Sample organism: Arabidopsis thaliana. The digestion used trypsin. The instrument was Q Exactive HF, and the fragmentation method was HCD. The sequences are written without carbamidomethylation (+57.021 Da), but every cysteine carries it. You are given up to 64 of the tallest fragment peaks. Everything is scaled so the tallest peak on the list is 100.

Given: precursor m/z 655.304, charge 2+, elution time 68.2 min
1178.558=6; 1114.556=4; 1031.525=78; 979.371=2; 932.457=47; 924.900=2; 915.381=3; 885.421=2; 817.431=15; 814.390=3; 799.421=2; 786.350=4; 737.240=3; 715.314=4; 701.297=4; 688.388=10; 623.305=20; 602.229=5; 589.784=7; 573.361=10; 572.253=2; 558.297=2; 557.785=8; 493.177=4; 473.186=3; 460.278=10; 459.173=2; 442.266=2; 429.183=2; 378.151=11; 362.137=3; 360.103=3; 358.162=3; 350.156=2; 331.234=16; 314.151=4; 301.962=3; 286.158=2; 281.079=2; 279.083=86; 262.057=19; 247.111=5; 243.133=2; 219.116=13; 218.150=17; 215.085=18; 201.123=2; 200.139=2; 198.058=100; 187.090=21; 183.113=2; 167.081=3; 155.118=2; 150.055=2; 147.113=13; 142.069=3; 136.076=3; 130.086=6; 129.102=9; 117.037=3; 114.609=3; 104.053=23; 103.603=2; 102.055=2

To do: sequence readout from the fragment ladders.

Precursor at m/z 655.304 and 2+, hence neutral mass 1308.593 Da.

y series, C-terminal end first, starting from the mass of water plus a proton (19.018):
y1 147.113: +128.095 = K
y2 218.150: +71.037 = A
y3 331.234: +113.084 = L/I
y4 460.278: +129.044 = E
y5 573.361: +113.083 = L/I
y6 688.388: +115.027 = D
y7 817.431: +129.043 = E
y8 932.457: +115.026 = D
y9 1031.525: +99.068 = V
y10 1178.558: +147.033 = M(+15.99)
Mass difference, last y ion to MH+: 131.04 = M

Starting from a proton (1.007), the b series reads from the N-terminus:
b2 279.083: +278.076 = a gap that may be D + Y, or M + M(+15.99) (this step gives no order)
b3 378.151: +99.068 = V
b4 493.177: +115.026 = D
b ion 979.371: +486.194 = an unassigned stretch
From the final b ion to the full peptide (MH+, water subtracted): 312.22 = possibly R + R

This spectrum was matched to MM(ox)VDEDLELAK, which has a computed mass of 1308.594 Da. The masses do not tell L from I, so that choice is not read from the ladders.

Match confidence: 0.99
Ions assigned: 102.055 E immonium | 104.053 M immonium | 129.102 y1-H2O | 130.086 y1-NH3 | 147.113 y1 | 200.139 y2-H2O | 201.123 y2-NH3 | 215.085 b2-CH4SO | 218.150 y2 | 219.116 internal M(ox)V-CO | 243.133 internal LE | 247.111 internal M(ox)V | 279.083 b2 | 314.151 b3-CH4SO | 331.234 y3 | 350.156 a3 | 358.162 internal EDL | 360.103 internal DED | 362.137 internal M(ox)VD | 378.151 b3 | 429.183 b4-CH4SO | 442.266 y4-H2O | 459.173 internal VDED | 460.278 y4 | 473.186 internal DEDL | 493.177 b4 | 557.785 y10-CH4SO^2 | 573.361 y5 | 589.784 y10^2 | 623.305 prec-CH4SO^2 | 688.388 y6 | 799.421 y7-H2O | 817.431 y7 | 915.381 b8-CH4SO | 932.457 y8 | 979.371 b8 | 1031.525 y9 | 1114.556 y10-CH4SO | 1178.558 y10